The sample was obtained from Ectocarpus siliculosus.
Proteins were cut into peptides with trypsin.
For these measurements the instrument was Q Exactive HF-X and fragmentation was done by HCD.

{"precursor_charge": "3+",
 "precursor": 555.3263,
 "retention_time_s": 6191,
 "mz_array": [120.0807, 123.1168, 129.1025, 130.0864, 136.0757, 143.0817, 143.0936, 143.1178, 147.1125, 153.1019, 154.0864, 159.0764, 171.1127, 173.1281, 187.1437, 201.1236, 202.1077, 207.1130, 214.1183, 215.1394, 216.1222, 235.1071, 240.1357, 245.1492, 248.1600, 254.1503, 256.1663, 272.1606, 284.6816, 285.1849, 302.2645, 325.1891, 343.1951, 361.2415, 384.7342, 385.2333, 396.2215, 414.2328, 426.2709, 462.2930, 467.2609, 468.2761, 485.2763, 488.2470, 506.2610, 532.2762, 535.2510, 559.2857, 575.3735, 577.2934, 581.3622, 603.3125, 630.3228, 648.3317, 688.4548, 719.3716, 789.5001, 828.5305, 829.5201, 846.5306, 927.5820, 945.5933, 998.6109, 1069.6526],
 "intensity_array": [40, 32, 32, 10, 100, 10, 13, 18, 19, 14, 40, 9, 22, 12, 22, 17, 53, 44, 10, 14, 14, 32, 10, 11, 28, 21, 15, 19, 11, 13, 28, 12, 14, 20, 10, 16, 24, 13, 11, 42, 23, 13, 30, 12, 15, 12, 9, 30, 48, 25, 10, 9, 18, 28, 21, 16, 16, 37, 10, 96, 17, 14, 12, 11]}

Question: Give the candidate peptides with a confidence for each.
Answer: YASLAAAAVGTLLTLTK (confidence 0.99)

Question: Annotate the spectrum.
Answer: 147.1125 [y1 +K], 248.1600 [y2 +T], 361.2415 [y3 +L], 462.2930 [y4 +T], 575.3735 [y5 +L], 688.4548 [y6 +L], 789.5001 [y7 +T], 846.5306 [y8 +G], 945.5933 [y9 +V], 235.1071 [b2 +YA], 506.2610 [b5 +SLA], 577.2934 [b6 +A], 648.3317 [b7 +A], 719.3716 [b8 +A], 129.1025 [y1-H2O], 130.0864 [y1-NH3], 828.5305 [y8-H2O], 927.5820 [y9-H2O], 998.6109 [y10-H2O], 1069.6526 [y11-H2O], 488.2470 [b5-H2O], 559.2857 [b6-H2O], 630.3228 [b7-H2O], 207.1130 [a2], 143.0817 [int. AA], 143.1178 [int. AV-CO], 159.0764 [int. AS], 171.1127 [int. AV], 173.1281 [int. SL-CO], 187.1437 [int. TL-CO], 201.1236 [int. SL], 214.1183 [int. AAA], 215.1394 [int. TL], 254.1503 [int. ASL-H2O], 256.1663 [int. LAA], 272.1606 [int. ASL], 343.1951 [int. ASLA], 136.0757 [immonium Y]

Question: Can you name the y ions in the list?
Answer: y1, y2, y3, y4, y5, y6, y7, y8 and y9.

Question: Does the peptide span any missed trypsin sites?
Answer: Zero missed sites.

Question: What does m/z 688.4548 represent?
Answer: Peak m/z 688.4548 -> y6: the last 6 residues (LLTLTK), charge 1+.

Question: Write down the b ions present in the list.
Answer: b2, b5, b6, b7 and b8.